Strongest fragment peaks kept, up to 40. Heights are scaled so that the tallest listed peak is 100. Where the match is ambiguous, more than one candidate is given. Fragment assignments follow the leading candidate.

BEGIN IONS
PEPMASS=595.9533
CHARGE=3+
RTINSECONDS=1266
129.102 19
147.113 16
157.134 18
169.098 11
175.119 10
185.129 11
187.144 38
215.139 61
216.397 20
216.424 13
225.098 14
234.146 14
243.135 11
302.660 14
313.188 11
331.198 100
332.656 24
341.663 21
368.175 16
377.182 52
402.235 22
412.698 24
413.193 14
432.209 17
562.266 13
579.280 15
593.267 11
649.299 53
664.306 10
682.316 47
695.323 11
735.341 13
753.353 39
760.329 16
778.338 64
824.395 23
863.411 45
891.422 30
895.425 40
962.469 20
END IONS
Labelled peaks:
129.10: y1-H2O+
147.11: y1+
157.13: int AI-CO
169.10: int AP
185.13: int AI
215.14: int IE-CO
225.10: b2+
234.15: y2+
243.14: int IE
313.19: y3-H2O+
331.20: y3+
332.66: b7-H2O++
341.66: b7++
368.18: b8-H2O++
377.18: b8++
402.24: y4+
412.70: b9++
562.27: y5+
579.28: y12-H2O++
593.27: b6-H2O+
649.30: y6+
664.31: b7-H2O+
682.32: b7+
735.34: b8-H2O+
753.35: b8+
760.33: y7-H2O+
778.34: y7+
824.40: b9+
891.42: y8+
895.43: b10+
962.47: y9+
Candidate peptides:
1. SHSTPTAAAAIESC(+57.02)APSK	high, 99%
Error: +1.0 ppm; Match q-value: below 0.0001; Protein's organism: Echinococcus multilocularis; Stretches of unproven order: S1-H2, S3-A7

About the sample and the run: Species of origin: Echinococcus multilocularis. Conditions of this sample: material: metacestode vesicle tissue; method: nanoLC C18, Q Exactive, data-dependent label-free. The protease here was trypsin. Ion dissociation was performed by HCD.